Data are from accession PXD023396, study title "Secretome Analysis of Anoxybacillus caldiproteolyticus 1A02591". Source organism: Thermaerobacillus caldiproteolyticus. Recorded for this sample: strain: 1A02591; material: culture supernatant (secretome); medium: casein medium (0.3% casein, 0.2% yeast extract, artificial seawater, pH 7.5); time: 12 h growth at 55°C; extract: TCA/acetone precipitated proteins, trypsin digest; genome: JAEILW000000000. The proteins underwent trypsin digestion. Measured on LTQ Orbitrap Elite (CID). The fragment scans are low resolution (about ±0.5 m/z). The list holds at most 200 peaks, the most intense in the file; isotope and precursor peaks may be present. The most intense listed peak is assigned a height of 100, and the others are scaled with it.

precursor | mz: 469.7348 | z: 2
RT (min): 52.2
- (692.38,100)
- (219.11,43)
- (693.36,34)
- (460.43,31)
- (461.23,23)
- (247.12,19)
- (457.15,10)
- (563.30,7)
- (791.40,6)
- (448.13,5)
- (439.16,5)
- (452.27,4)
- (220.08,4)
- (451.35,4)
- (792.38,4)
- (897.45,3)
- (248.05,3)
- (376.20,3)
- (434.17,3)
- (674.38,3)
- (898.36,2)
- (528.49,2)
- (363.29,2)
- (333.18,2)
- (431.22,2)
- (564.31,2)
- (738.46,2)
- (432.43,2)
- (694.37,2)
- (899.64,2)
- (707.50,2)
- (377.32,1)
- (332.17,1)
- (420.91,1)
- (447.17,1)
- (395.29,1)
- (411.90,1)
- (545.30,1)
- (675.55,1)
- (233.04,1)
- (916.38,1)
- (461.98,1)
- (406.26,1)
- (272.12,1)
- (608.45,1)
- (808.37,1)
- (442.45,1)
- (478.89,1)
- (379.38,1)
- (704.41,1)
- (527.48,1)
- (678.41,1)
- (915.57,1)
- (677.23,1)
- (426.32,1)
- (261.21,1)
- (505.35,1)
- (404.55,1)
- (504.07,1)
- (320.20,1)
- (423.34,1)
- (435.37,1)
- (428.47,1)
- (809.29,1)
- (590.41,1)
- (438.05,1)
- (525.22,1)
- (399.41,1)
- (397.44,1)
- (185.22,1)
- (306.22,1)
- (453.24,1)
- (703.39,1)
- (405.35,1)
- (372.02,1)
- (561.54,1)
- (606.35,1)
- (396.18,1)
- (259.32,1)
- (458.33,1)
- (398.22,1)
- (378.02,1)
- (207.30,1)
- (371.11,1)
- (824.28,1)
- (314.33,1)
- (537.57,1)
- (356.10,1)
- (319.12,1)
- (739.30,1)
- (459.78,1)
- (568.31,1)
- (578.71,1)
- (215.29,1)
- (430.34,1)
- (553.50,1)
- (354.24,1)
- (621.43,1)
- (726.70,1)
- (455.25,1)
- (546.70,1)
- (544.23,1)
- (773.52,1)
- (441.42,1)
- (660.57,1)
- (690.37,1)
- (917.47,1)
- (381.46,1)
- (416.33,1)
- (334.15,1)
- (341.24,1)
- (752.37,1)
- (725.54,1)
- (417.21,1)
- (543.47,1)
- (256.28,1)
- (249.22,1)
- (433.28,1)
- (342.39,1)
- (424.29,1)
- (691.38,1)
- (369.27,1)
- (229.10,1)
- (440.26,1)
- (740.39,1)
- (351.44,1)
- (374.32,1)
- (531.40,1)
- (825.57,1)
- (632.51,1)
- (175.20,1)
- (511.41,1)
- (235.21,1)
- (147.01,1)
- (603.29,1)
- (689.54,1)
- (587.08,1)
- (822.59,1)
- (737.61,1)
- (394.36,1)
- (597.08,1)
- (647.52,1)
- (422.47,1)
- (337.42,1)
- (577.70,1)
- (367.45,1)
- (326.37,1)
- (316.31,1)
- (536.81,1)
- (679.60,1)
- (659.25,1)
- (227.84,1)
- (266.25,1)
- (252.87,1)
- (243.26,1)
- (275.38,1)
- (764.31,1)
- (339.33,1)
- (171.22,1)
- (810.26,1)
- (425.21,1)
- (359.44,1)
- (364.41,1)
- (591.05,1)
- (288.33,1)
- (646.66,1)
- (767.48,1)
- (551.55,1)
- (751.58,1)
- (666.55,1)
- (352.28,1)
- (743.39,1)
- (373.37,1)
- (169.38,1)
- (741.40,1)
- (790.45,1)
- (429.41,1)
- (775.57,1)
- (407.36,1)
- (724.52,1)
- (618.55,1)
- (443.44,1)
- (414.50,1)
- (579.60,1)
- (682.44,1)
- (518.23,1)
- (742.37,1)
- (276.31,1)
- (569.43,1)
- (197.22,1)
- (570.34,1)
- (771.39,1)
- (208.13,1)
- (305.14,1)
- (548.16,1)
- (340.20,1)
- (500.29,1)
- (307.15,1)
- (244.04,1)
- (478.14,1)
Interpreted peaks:
- 434.17: y3
- 563.30: y4
- 692.38: y5
- 791.40: y6
- 247.12: b2
- 376.20: b3
- 792.38: b6
- 674.38: y5-H2O
- 219.11: a2
- 460.43: precursor-H2O^2
- 435.37: y3 13C
- 564.31: y4 13C
- 675.55: y5-H2O 13C
- 693.36: y5 13C
Best hit: FVEETWK [0.99]
Formula: C45H63N9O13 | Theoretical neutral mass: 937.4545 Da | Error: +0.5 ppm | Share of listed intensity explained: 61% | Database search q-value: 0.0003 | Protein: Valine--tRNA ligase (valS, A0A7V9Z428) | Measured neutral mass: 937.455 Da